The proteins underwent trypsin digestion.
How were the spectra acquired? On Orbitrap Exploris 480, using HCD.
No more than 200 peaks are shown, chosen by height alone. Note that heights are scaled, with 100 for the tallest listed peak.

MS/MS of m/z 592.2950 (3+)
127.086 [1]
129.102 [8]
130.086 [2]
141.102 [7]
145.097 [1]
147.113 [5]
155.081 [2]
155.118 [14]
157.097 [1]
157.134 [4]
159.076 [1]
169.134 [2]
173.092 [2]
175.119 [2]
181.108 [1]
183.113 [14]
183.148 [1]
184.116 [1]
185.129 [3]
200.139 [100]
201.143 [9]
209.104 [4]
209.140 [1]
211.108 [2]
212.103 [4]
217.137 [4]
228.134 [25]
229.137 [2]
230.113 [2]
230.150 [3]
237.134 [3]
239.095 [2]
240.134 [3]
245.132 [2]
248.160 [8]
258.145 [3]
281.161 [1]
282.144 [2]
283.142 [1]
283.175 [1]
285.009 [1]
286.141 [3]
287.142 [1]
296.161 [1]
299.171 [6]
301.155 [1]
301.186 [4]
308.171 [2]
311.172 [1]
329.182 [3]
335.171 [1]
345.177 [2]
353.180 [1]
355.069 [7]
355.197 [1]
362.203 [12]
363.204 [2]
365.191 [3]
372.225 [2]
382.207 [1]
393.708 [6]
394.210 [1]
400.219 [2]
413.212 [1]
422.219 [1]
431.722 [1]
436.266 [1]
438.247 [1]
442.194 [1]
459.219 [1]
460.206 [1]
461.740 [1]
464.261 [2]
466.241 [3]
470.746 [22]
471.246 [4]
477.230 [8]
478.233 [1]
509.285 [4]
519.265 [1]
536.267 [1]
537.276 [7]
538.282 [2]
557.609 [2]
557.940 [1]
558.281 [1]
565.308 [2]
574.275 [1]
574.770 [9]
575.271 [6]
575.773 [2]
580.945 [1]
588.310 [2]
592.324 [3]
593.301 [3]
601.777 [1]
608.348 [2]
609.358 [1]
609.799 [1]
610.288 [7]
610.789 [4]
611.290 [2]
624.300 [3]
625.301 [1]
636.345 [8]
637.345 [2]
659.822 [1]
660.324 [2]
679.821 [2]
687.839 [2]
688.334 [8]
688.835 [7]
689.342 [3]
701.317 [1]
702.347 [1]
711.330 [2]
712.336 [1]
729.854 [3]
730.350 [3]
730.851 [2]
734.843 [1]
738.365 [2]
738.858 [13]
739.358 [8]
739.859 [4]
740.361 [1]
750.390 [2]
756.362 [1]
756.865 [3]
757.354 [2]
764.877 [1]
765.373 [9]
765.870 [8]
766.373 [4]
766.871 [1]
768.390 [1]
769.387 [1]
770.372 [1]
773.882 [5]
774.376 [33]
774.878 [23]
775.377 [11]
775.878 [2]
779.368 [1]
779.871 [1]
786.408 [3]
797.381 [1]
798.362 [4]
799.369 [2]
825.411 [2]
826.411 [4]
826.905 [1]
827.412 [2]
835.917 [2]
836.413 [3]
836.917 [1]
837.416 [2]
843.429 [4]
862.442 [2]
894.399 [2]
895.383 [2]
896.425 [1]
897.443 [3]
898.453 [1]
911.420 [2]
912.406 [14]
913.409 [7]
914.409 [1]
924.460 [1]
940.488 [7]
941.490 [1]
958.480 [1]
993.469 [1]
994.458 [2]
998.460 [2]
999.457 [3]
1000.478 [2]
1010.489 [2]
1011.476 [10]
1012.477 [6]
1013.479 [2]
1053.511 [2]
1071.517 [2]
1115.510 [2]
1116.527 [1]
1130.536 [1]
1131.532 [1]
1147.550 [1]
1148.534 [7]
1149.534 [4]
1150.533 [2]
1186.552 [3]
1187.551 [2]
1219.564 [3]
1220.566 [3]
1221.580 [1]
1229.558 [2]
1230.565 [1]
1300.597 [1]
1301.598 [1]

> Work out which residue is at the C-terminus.
That is lysine (K).

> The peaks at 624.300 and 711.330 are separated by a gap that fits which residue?
The residue matching the gap of 87.030 is serine (S), residue mass 87.032.

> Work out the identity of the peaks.
| m/z | ion |
|---|---|
| 147.113 | y1 +K |
| 248.160 | y2 +T |
| 362.203 | y3 +N |
| 477.230 | y4 +N[+0.9840] |
| 624.300 | y5 +F |
| 711.330 | y6 +S |
| 798.362 | y7 +S |
| 912.406 | y8 +N |
| 1011.476 | y9 +V |
| 1148.534 | y10 +H |
| 574.770 | y10²⁺ |
| 1219.564 | y11 +A |
| 610.288 | y11²⁺ |
| 659.822 | y12²⁺ +V |
| 688.334 | y13²⁺ +G |
| 738.858 | y14²⁺ +T |
| 774.376 | y15²⁺ +A |
| 228.134 | b2 +NI |
| 299.171 | b3 +A |
| 400.219 | b4 +T |
| 129.102 | y1-H2O |
| 130.086 | y1-NH3 |
| 230.150 | y2-H2O |
| 345.177 | y3-NH3 |
| 173.092 | y3-NH3²⁺ |
| 459.219 | y4-H2O |
| 460.206 | y4-NH3 |
| 230.113 | y4-H2O²⁺ |
| 894.399 | y8-H2O |
| 895.383 | y8-NH3 |
| 993.469 | y9-H2O |
| 601.777 | y11-NH3²⁺ |
| 679.821 | y13-NH3²⁺ |
| 729.854 | y14-H2O²⁺ |
| 730.350 | y14-NH3²⁺ |
| 765.373 | y15-H2O²⁺ |
| 211.108 | b2-NH3 |
| 281.161 | b3-H2O |
| 282.144 | b3-NH3 |
| 382.207 | b4-H2O |
| 200.139 | a2 |
| 372.225 | a4 |
| 157.097 | internal GV |
| 157.134 | internal IA-CO |
| 159.076 | internal TG |
| 181.108 | internal AH-CO |
| 185.129 | internal IA |
| 209.104 | internal AH |
| 209.140 | internal HV-CO |
| 237.134 | internal HV |
| 240.134 | internal TGV-H2O |
| 258.145 | internal TGV |
| 308.171 | internal VAH |
| 329.182 | internal ATGV |
| 365.191 | internal GVAH |
| 201.143 | a2 M+1 |
| 229.137 | b2 M+1 |
| 363.204 | y3 M+1 |
| 478.233 | y4 M+1 |
| 575.271 | y10²⁺ M+1 |
| 575.773 | y10²⁺ M+2 |
| 610.789 | y11²⁺ M+1 |
| 611.290 | y11²⁺ M+2 |
| 625.301 | y5 M+1 |
| 688.835 | y13²⁺ M+1 |
| 689.342 | y13²⁺ M+2 |
| 712.336 | y6 M+1 |
| 730.851 | y14-NH3²⁺ M+1 |
| 739.358 | y14²⁺ M+1 |
| 739.859 | y14²⁺ M+2 |
| 740.361 | y14²⁺ M+3 |
| 765.870 | y15-H2O²⁺ M+1 |
| 766.373 | y15-H2O²⁺ M+2 |
| 766.871 | y15-H2O²⁺ M+3 |
| 774.878 | y15²⁺ M+1 |
| 775.377 | y15²⁺ M+2 |
| 775.878 | y15²⁺ M+3 |
| 799.369 | y7 M+1 |
| 913.409 | y8 M+1 |
| 914.409 | y8 M+2 |
| 1012.477 | y9 M+1 |
| 1013.479 | y9 M+2 |
| 1149.534 | y10 M+1 |
| 1150.533 | y10 M+2 |
| 1220.566 | y11 M+1 |
| 1221.580 | y11 M+2 |

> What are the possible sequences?
  NIATGVAHVNSSFN[+0.9840]NTK (highly likely)

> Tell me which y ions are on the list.
y1, y2, y3, y4, y5, y6, y7, y8, y9, y10, y11, y12, y13, y14 and y15.